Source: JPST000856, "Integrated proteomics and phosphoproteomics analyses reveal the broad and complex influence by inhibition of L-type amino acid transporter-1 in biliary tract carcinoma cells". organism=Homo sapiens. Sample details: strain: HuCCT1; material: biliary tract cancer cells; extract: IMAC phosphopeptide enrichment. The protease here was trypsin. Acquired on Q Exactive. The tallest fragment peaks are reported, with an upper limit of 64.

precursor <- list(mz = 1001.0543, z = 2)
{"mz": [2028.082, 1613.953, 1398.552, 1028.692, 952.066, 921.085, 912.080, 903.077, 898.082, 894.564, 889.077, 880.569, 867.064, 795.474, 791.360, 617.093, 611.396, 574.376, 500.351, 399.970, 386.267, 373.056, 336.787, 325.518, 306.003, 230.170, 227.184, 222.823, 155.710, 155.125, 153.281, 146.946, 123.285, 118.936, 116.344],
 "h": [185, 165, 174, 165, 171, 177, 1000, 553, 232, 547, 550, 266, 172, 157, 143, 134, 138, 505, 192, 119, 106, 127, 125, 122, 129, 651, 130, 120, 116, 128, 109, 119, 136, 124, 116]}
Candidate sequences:
- [TMT6plex]-RRS[Phospho]PS[Phospho]PK[TMT6plex]PTK[TMT6plex]	strong
Molecular formula: C73[13C]12H150N21[15N]3O26P2 | Calculated monoisotopic mass: 2000.0942 Da | Intensity explained: 21% | Bond coverage: 3 of 9 | Taxon: Homo sapiens | Order not shown by the fragments: R2-S5, P6-K7, P8-K10
Assignments: {"cleaved tag": 230.170, "b1": 386.267, "y3": 574.376, "b3-H3PO4": 611.396, "parent-H3PO4++": 952.066, "y5": 1028.692}